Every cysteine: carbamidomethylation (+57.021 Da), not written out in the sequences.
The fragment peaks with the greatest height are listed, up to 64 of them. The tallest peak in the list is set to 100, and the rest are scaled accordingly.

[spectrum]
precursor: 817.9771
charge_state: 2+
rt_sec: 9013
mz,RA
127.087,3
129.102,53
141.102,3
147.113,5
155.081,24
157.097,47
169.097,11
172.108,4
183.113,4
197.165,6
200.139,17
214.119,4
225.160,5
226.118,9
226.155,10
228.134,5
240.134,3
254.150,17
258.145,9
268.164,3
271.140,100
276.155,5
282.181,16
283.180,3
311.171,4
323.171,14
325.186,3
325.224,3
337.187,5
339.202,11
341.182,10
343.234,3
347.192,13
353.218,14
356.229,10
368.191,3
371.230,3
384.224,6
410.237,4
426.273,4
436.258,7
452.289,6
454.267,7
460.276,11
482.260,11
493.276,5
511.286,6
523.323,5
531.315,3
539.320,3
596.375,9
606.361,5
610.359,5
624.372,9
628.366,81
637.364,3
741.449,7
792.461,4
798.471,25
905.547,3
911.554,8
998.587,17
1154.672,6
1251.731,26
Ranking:
- GVNLPGVSIGLPALAEK (99%)
Calculated monoisotopic mass: 1633.9403 Da; Precursor mass error: -0.4 ppm; Bonds covered: 14 of 16; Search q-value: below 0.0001; Measured neutral mass: 1633.940 Da; Residues whose order the peaks leave open: G1-V2, G6-V7
Matched peaks: internal PG-CO = 127.087, a2+ = 129.102, internal PA-CO = 141.102, y1+ = 147.113, internal PG = 155.081, b2+ = 157.097, internal PA = 169.097, internal NL-CO = 200.139, internal VN = 214.119, internal NL = 228.134, internal PGV = 254.150, y2-H2O+ = 258.145, internal LPG = 268.164, b3+ = 271.140, y2+ = 276.155, internal LPA = 282.181, internal NLP = 325.186, internal GLPA = 339.202, internal PGVS = 341.182, y3+ = 347.192, internal PALA = 353.218, a4+ = 356.229, internal SIGL = 371.230, b4+ = 384.224, internal PGVSI = 454.267, y4+ = 460.276, internal PALAE = 482.260, internal PGVSIG = 511.286, y5+ = 531.315, y6-H2O+ = 610.359, y6+ = 628.366, b7+ = 637.364, y7+ = 741.449, y8+ = 798.471, y9+ = 911.554, y10+ = 998.587, y12+ = 1154.672, y13+ = 1251.731

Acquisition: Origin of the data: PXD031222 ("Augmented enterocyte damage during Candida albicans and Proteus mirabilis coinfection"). Organisms in this study: Candida albicans and Proteus mirabilis HI4320. Experimental condition: strain: HI4320; medium: KBM cell culture medium; treatment: none (unconditioned medium); time: 5 h. Enzymatic digestion was performed using trypsin. For these measurements the instrument was Q Exactive HF.